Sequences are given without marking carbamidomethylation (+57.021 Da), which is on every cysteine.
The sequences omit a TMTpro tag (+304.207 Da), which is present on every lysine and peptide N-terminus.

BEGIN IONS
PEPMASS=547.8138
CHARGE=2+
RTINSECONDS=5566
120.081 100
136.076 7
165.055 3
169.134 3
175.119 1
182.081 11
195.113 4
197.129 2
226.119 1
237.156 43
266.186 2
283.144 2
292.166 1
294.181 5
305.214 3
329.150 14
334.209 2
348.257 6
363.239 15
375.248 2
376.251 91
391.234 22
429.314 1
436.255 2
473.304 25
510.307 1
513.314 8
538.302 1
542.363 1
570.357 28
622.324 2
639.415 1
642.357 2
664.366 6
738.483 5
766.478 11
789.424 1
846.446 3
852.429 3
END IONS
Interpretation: APPPVFY [probable]
Molecular formula: C49[13C]7H80N8[15N]2O12
Calculated monoisotopic mass: 1093.6133 Da
Mass error: -0.2 ppm
Matched intensity: 77%
Bond coverage: 5 of 6
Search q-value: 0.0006
Peptide ends: one end was not made by the enzyme
Assigned peaks:
y1: 182.081
y2: 329.150
y5: 622.324
b1: 376.251
b2: 473.304
b3: 570.357
b5: 766.478
a1: 348.257
a3: 542.363
a5: 738.483
internal-PV-CO: 169.134
internal-PP: 195.113
internal-PV: 197.129
internal-PPP: 292.166
internal-PPV: 294.181
internal-PPPV: 391.234
internal-PPPVF: 538.302
Imm-F: 120.081
Imm-Y: 136.076
cleaved tag: 305.214

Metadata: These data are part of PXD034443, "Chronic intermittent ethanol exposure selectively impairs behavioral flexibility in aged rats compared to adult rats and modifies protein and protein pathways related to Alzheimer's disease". organism=Rattus norvegicus. Sample details: material: hippocampus; time: young adult (8 weeks old at start); tmt mix: ethanol gavage and water gavage rats; fraction: 5. Peptides were produced with trypsin as the protease. The instrument in this experiment was Q Exactive HF.